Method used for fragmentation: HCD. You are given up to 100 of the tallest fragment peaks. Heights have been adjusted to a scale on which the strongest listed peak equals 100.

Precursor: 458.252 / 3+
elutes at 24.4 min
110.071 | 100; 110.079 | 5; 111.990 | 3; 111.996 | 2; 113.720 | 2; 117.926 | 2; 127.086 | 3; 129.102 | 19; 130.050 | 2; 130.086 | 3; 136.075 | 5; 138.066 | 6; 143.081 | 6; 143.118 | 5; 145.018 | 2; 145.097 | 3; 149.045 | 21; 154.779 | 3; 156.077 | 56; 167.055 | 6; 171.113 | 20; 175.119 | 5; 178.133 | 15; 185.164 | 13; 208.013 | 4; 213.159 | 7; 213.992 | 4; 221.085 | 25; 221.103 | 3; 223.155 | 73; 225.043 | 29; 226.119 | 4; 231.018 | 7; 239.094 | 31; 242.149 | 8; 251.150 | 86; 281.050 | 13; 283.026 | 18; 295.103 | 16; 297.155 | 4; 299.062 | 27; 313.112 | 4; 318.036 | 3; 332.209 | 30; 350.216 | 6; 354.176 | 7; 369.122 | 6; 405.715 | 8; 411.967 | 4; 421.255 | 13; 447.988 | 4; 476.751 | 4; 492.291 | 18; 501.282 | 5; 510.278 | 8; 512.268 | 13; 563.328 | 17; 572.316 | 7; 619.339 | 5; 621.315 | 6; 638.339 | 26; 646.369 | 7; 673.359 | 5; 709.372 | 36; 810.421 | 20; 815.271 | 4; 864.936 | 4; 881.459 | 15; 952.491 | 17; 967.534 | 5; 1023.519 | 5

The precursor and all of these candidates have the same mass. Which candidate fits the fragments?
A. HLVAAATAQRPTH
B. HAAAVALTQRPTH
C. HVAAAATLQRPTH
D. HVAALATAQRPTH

A; HLVAAATAQRPTH. For the b and y ions, the match counts are 17 for A, 4 for B, 4 for C and 10 for D.

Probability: 0.99
Labelled peaks: 156.077: y1, 354.176: y3, 510.278: y4, 638.339: y5, 709.372: y6, 810.421: y7, 405.715: y7²⁺, 881.459: y8, 952.491: y9, 476.751: y9²⁺, 1023.519: y10, 512.268: y10²⁺, 251.150: b2, 350.216: b3, 421.255: b4, 492.291: b5, 563.328: b6, 138.066: y1-H2O, 621.315: y5-NH3, 332.209: b3-H2O, 646.369: b7-H2O, 501.282: b10-H2O²⁺, 223.155: a2, 143.081: int. AA, 143.118: int. VA-CO, 171.113: int. VA, 185.164: int. LV-CO, 213.159: int. LV, 242.149: int. VAA, 110.071: H immonium